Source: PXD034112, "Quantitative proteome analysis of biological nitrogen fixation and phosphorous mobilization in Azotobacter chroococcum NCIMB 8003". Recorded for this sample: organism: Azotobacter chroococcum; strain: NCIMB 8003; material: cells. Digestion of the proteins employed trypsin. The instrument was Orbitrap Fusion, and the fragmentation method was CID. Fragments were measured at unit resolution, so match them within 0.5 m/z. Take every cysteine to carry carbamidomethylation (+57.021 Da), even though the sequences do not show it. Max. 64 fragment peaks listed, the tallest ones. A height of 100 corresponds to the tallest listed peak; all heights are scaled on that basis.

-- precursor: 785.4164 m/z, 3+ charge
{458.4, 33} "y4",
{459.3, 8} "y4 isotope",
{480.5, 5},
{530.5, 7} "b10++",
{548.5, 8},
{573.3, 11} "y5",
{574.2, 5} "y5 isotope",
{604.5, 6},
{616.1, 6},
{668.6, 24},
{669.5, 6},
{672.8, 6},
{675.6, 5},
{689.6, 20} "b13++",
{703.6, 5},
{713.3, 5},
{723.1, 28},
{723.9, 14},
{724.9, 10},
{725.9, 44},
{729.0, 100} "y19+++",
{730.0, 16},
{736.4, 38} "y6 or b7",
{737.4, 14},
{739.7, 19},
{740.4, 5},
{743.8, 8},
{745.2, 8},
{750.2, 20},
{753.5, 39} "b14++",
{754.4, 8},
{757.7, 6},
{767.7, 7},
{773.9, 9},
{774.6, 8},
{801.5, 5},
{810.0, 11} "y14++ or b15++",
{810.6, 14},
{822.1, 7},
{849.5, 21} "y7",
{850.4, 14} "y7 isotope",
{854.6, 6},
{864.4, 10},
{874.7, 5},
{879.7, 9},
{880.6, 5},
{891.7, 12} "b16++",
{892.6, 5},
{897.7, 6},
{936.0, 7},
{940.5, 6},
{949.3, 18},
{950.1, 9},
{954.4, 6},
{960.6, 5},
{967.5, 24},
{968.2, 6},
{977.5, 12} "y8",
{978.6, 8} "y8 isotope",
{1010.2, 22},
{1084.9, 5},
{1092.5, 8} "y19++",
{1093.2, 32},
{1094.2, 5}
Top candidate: AVPAHFLHSVGNFQLYDPVSR
Assignment confidence: secure, 99%
Mods: none | Monoisotopic mass: 2353.1967 Da | Error: +13.0 ppm | Intensity explained: 40% | Backbone bonds with an ion: 6 of 20 | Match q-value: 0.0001